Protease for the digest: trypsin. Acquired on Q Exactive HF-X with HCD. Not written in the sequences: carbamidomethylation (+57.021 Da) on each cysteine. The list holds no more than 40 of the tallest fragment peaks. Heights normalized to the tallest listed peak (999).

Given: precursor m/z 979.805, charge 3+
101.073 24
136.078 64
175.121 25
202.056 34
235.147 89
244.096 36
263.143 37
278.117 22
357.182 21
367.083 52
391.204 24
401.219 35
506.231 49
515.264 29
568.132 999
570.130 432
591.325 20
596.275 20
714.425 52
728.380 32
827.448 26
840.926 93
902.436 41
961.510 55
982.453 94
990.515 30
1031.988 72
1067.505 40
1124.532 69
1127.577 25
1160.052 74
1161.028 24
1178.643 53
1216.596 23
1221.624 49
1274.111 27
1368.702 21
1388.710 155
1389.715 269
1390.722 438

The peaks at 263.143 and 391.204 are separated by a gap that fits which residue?
The observed gap, 128.061, agrees with the residue mass of glutamine (Q), 128.059.

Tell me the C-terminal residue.
R, arginine.

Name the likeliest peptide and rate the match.
YVQDLANAVCGANETGFHYVNVNPER (99%)

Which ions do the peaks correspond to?
y1 (175.121), y3 (401.219), y4 (515.264), y6 (728.380), y7 (827.448), y8 (990.515), y9 (1127.577), y16^2+ (902.436), y17^2+ (982.453), y18^2+ (1031.988), y19^2+ (1067.505), y20^2+ (1124.532), y21^2+ (1160.052), y22^2+ (1216.596), y23^2+ (1274.111), b2 (263.143), b3 (391.204), b4 (506.231), a2 (235.147), internal QDL (357.182), immonium Q (101.073), immonium Y (136.078)

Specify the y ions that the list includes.
y1, y3, y4, y6, y7, y8, y9, y16, y17, y18, y19, y20, y21, y22 and y23.

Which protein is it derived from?
Proline--tRNA ligase (proS, A0A7Z8G4K5, Carnobacterium divergens), residues 349 to 374.